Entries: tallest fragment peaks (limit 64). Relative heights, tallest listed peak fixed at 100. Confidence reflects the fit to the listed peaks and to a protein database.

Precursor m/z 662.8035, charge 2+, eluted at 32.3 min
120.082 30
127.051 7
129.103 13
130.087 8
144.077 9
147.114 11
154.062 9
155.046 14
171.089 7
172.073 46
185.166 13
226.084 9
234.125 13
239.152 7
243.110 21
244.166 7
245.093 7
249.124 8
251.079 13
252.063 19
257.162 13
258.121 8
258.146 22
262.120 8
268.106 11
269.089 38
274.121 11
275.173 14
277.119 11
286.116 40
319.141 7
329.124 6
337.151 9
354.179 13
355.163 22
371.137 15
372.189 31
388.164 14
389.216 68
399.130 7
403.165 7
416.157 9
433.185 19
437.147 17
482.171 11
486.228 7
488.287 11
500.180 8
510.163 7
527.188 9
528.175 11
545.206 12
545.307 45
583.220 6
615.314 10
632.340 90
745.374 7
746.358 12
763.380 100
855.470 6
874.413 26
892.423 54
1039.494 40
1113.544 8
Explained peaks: 147.114 is y1; 275.173 is y2; 389.216 is y3; 488.287 is y4; 545.307 is y5; 632.340 is y6; 763.380 is y7; 892.423 is y8; 1039.494 is y9; 172.073 is b2; 286.116 is b3; 433.185 is b4; 129.103 is y1-H2O; 130.087 is y1-NH3; 257.162 is y2-H2O; 258.146 is y2-NH3; 372.189 is y3-NH3; 615.314 is y6-NH3; 745.374 is y7-H2O; 746.358 is y7-NH3; 874.413 is y8-H2O; 154.062 is b2-H2O; 155.046 is b2-NH3; 268.106 is b3-H2O; 269.089 is b3-NH3; 416.157 is b4-NH3; 545.206 is b5-NH3; 144.077 is a2; 258.121 is a3; 234.125 is NF-CO internal; 243.110 is NQ internal; 249.124 is FE-CO internal; 262.120 is NF internal; 277.119 is FE internal; 319.141 is GNF internal; 120.082 is imm. F
Peptide candidates:
#1 NGNFEMSGVNQK | 0.99
Modifications: none
Chemical formula: C54H85N17O20S
Calculated mass: 1323.5877 Da
Bonds covered: 10 of 11
Protein: Alpha-1,3-mannosyl-glycoprotein 4-beta-N-acetylglucosaminyltransferase C (MGAT4C, Q9UBM8)

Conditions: The sample originates from Homo sapiens. Enzyme used for proteolysis: trypsin. Fragmentation = HCD.